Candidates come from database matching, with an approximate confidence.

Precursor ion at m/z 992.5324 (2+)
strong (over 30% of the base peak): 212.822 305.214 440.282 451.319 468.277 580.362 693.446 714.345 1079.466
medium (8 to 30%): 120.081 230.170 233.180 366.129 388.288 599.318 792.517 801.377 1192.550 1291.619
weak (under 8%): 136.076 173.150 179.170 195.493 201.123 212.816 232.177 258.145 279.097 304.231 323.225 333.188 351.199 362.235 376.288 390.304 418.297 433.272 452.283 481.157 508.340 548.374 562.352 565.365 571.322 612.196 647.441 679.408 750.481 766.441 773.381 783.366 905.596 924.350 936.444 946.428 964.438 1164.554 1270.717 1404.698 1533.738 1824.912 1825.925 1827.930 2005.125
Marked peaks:
| m/z | ion |
|---|---|
| 451.319 | y1 |
| 580.362 | y2 |
| 693.446 | y3 |
| 792.517 | y4 |
| 905.596 | y5 |
| 1270.717 | y8 |
| 468.277 | b1 |
| 599.318 | b2 |
| 714.345 | b3 |
| 801.377 | b4 |
| 964.438 | b5 |
| 1079.466 | b6 |
| 1192.550 | b7 |
| 1291.619 | b8 |
| 1404.698 | b9 |
| 1533.738 | b10 |
| 562.352 | y2-H2O |
| 783.366 | b4-H2O |
| 946.428 | b5-H2O |
| 440.282 | a1 |
| 571.322 | a2 |
| 773.381 | a4 |
| 936.444 | a5 |
| 1164.554 | a7 |
| 279.097 | internal YD |
| 366.129 | internal DSY |
| 481.157 | internal DSYD |
| 136.076 | Y immonium |
| 305.214 | whole tag |
Candidate sequences:
#1 (tmtpro)-YMDSYDIVLEK(tmtpro) | 99%
Modifications: a TMTpro tag on the N-terminus and a TMTpro tag on K11 | Mass error: -0.9 ppm | Intensity explained: 74% | Bonds covered: 10 of 10 | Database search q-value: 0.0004 | Protein: 7-methylguanosine phosphate-specific 5'-nucleotidase (Nt5c3b, Q6AYP7) | Order taken from the database: none

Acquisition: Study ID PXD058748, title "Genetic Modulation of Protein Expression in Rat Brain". The sample originates from Rattus norvegicus. Experimental condition: material: whole brain. Protease for the digest: trypsin. MS/MS on Orbitrap Fusion, fragmentation by HCD.